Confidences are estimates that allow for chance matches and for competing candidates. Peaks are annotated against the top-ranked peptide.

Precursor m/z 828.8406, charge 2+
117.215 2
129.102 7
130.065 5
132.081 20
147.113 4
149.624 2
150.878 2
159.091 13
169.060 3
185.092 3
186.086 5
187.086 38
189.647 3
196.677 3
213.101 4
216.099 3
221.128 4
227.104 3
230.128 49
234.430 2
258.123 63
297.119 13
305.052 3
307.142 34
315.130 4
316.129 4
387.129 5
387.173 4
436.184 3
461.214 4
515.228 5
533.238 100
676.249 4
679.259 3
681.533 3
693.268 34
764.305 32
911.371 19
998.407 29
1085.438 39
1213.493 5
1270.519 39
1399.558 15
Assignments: y1 at 147.113 | y2 at 307.142 | y3 at 436.184 | y4 at 533.238 | y5 at 693.268 | y6 at 764.305 | y7 at 911.371 | y8 at 998.407 | y9 at 1085.438 | y10 at 1213.493 | y11 at 1270.519 | y12 at 1399.558 | b2 at 258.123 | y1-H2O at 129.102 | y4-H2O at 515.228 | a2 at 230.128 | internal GQ at 186.086 | internal QS at 216.099 | internal PE at 227.104 | internal EGQ-H2O at 297.119 | internal EGQ at 315.130 | internal WE at 316.129 | internal C[Carbamidomethyl]PE at 387.129 | immonium W at 159.091
Candidate: AWEGQSSFAC[Carbamidomethyl]PEC[Carbamidomethyl]K
Posterior probability: 99%
Precursor mass error: -2.5 ppm; Observed mass: 1655.667 Da

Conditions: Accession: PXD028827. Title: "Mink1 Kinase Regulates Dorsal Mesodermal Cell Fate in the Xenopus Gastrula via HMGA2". The sample was sourced from Xenopus tropicalis. Uninjected control and mink1 CRISPR (crispant) embryos were collected at gastrula stages 10, 11.5 and 12 (stage 12 crispants split into phenotypic and normal-looking embryos) for proteomics to find mink1 targets, each sample analysed as an enriched fraction and its flow-through. Sample details: material: whole embryo lysate, soluble fraction; genotype: mink1 crispant; treatment: Cas9 with mink1 sgRNA injection; time: stage 11.5. Instrument | LTQ Orbitrap Elite.